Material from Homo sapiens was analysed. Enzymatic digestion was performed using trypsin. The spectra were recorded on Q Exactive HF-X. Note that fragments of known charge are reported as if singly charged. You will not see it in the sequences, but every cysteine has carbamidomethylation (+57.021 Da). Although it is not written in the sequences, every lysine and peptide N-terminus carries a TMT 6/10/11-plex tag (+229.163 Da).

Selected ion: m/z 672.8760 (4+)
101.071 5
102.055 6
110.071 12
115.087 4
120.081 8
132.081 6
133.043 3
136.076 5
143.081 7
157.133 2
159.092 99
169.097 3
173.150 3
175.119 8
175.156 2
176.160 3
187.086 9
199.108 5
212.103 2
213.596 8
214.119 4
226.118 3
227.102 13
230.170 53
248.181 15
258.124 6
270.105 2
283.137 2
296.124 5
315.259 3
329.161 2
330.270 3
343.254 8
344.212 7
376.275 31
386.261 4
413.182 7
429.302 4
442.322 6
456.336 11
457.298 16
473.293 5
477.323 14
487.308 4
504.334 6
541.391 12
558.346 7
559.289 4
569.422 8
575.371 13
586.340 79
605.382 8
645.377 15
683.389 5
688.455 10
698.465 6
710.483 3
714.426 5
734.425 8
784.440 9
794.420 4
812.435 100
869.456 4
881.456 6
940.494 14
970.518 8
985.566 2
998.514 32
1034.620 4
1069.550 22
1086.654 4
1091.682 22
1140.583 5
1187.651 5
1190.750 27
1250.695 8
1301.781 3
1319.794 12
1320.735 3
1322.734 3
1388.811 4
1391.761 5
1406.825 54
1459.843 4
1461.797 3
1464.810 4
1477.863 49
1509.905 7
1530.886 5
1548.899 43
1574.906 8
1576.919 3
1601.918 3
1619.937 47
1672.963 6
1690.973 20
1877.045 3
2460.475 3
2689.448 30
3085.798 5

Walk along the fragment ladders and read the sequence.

Taking the precursor at m/z 672.8760 with its charge of 4+, we get a neutral mass of 2687.475 Da.

y-ion series, C-terminus onward, starting at 19.018 (water plus a proton):
y1 376.275: +357.257 = K(+229.16)
y2 477.323: +101.048 = T
y3 605.382: +128.059 = Q
y4 734.425: +129.043 = E
y5 1091.682: +357.257 = K(+229.16)
y6 1190.750: +99.068 = V
y7 1319.794: +129.044 = E
y8 1406.825: +87.031 = S
y9 1477.863: +71.038 = A
y10 1548.899: +71.036 = A
y11 1619.937: +71.038 = A
y12 1690.973: +71.036 = A
y13 1877.045: +186.072 = W
From the last y ion to the whole peptide (MH+): 811.44 = an open gap

Reading the b ions from the N-terminus, with a proton (1.007) as the start:
b1 344.212: +343.205 = N with the terminal +229.16
b2 457.298: +113.086 = L/I
b3 586.340: +129.042 = E
b4 683.389: +97.049 = P
b5 812.435: +129.046 = E
b6 998.514: +186.079 = W
b7 1069.550: +71.036 = A
b8 1140.583: +71.033 = A

Result: NLEPEWAAAASEVKEQTK, 2687.474 Da (calculated). The ladders do not distinguish L from I.

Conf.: confident
Fragment matches:
* 812.44 = b5
* 159.09 = immonium W
* 586.34 = b3
* 1406.83 = y8
* 230.17 = whole tag
* 1477.86 = y9
* 1619.94 = y11
* 1548.90 = y10
* 998.51 = b6
* 376.28 = y1
* 1190.75 = y6
* 1069.55 = b7
* 1091.68 = y5
* 1690.97 = y12
* 457.30 = b2
* 477.32 = y2
* 227.10 = int(EP)
* 1319.79 = y7
* 784.44 = a5
* 734.43 = y4
* 605.38 = y3
* 970.52 = a6
* 344.21 = b1
* 413.18 = int(PEW)
* 558.35 = a3
* 143.08 = int(AA)
* 258.12 = int(WA)
* 1672.96 = y12-H2O
* 102.06 = immonium E
* 683.39 = b4
* 1140.58 = b8
* 199.11 = int(EP-CO)
* 101.07 = immonium Q
* 1530.89 = y10-H2O
* 429.30 = a2
* 794.42 = b5-H2O
* 1459.84 = y9-H2O
* 487.31 = int(KE)
* 214.12 = int(AAA)
* 115.09 = int(AA-CO)
* 1388.81 = y8-H2O
* 1301.78 = y7-H2O
* 1601.92 = y11-H2O
* 1877.05 = y13
* 329.16 = int(WAA)